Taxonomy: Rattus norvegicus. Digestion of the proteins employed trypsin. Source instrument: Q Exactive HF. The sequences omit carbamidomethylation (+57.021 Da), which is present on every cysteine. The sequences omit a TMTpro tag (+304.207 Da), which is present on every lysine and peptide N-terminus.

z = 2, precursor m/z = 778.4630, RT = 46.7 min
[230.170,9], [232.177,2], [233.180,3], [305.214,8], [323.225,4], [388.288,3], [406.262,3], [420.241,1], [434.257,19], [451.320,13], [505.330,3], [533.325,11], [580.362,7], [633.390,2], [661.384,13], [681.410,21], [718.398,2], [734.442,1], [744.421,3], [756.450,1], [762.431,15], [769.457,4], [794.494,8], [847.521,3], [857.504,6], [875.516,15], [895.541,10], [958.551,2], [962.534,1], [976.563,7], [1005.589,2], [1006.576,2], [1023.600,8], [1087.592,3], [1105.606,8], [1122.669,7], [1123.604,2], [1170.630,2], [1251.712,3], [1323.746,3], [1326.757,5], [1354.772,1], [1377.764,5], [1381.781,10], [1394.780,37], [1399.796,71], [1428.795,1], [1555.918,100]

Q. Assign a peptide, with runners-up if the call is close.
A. EVQTITEK
Certainty: 99%

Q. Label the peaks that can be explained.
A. y1 = 451.320, y2 = 580.362, y3 = 681.410, y4 = 794.494, y5 = 895.541, y6 = 1023.600, y7 = 1122.669, b1 = 434.257, b2 = 533.325, b3 = 661.384, b4 = 762.431, b5 = 875.516, b6 = 976.563, b7 = 1105.606, y6-H2O = 1005.589, y6-NH3 = 1006.576, b4-H2O = 744.421, b5-H2O = 857.504, b6-H2O = 958.551, b7-H2O = 1087.592, a1 = 406.262, a2 = 505.330, a3 = 633.390, a5 = 847.521, prec-H2O++ = 769.457, prec = 1555.918, whole tag = 305.214

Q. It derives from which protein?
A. Vacuolar protein sorting 13 homolog C (Vps13c, A0A8I5ZMR7), residues 1031 to 1038.

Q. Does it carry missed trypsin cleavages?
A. It has none.

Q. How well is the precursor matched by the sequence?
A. Taking 778.4630 as the calculated m/z, the error equals 0.0 ppm.

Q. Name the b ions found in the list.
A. b1, b2, b3, b4, b5, b6 and b7.